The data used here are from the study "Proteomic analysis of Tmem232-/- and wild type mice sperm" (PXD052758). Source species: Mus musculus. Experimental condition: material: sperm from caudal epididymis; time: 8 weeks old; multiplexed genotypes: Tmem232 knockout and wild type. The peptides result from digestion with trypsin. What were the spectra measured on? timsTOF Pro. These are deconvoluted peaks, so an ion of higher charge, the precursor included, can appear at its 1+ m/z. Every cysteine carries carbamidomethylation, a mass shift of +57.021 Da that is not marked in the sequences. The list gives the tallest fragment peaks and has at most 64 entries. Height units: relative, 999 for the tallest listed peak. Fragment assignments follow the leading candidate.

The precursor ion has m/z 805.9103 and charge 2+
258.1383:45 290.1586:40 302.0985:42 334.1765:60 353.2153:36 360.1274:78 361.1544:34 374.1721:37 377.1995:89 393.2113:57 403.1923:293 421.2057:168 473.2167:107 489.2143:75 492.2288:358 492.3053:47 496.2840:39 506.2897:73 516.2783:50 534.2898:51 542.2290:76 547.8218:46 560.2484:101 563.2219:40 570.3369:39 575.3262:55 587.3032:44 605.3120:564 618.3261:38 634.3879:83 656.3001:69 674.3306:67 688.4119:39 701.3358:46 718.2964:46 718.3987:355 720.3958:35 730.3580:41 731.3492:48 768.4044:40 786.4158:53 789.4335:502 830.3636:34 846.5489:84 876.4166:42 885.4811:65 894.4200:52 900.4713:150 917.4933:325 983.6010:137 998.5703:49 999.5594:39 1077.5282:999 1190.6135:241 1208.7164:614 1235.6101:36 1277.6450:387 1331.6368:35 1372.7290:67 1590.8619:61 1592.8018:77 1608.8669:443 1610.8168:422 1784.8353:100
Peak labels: [(377.1995, "y3 +ETK"), (492.2288, "y4 +D"), (605.3120, "y5 +L"), (718.3987, "y6 +I"), (789.4335, "y7 +A"), (917.4933, "y8 +Q"), (1077.5282, "y9 +C"), (1190.6135, "y10 +L"), (1277.6450, "y11 +S"), (334.1765, "b3 +YGI"), (421.2057, "b4 +S"), (534.2898, "b5 +L"), (587.3032, "y5-H2O"), (900.4713, "y8-NH3"), (1372.7290, "y12-H2O"), (403.1923, "b4-H2O"), (516.2783, "b5-H2O"), (393.2113, "a4"), (1610.8168, "p"), (361.1544, "int SLC"), (473.2167, "int LCQA"), (489.2143, "int SLCQ")]
Proposed peptide: YGISLCQAILDETK, confident
Formula: C70H115N17O24S | Calculated monoisotopic mass: 1609.8022 Da | Precursor error: +2.4 ppm | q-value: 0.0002 | Protein match: Annexin A1 (Anxa1, P10107) | Species: Mus musculus | Stretches of unproven order: Y1-I3, E12-K14